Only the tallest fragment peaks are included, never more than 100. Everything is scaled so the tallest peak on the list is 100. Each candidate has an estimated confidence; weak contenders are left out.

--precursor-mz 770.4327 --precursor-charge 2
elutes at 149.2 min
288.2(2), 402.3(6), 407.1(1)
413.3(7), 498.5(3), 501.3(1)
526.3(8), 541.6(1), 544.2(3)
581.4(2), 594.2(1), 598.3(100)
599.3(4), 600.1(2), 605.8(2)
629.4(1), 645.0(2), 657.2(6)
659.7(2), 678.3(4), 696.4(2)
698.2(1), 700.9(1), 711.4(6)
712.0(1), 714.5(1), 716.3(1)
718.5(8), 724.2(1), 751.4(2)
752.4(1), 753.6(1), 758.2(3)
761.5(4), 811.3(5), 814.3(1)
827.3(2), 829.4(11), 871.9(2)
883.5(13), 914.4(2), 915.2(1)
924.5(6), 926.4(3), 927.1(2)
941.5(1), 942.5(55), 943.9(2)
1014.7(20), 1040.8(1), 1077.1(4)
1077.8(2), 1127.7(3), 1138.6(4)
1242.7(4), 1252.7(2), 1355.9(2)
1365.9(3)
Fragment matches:
m/z 402.3: y3 +NIR
m/z 598.3: y5 +PV
m/z 711.4: y6 +L
m/z 883.5: y8 +DG
m/z 1014.7: y9 +M
m/z 1127.7: y10 +I
m/z 1242.7: y11 +D
m/z 413.3: b4
m/z 526.3: b5 +I
m/z 657.2: b6 +M
m/z 829.4: b8 +DG
m/z 942.5: b9 +L
m/z 1138.6: b11 +PV
m/z 1365.9: b13 +NI
m/z 581.4: y5-NH3
m/z 751.4: y7-NH3
m/z 811.3: b8-H2O
m/z 924.5: b9-H2O
m/z 498.5: a5
m/z 761.5: prec-H2O(2+)
m/z 599.3: y5 iso1
m/z 752.4: y7-NH3 iso1
First choice: ALLDIMDGLPVNIR (tentative, 50%); or AILDIMDGLPVNIR (tentative, 50%)
The I/L forms fit the peaks equally well.
Neutral mass: 1538.851 Da

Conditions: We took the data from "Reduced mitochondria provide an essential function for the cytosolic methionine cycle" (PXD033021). The sample material stems from Paratrimastix pyriformis. Recorded for this sample: material: cells; tmt channels: differential centrifugation subcellular fractions (LOPIT). Protease: trypsin. How were the spectra acquired? On Orbitrap Fusion, using CID. Fragment masses are of low resolution, good to about 0.5 m/z.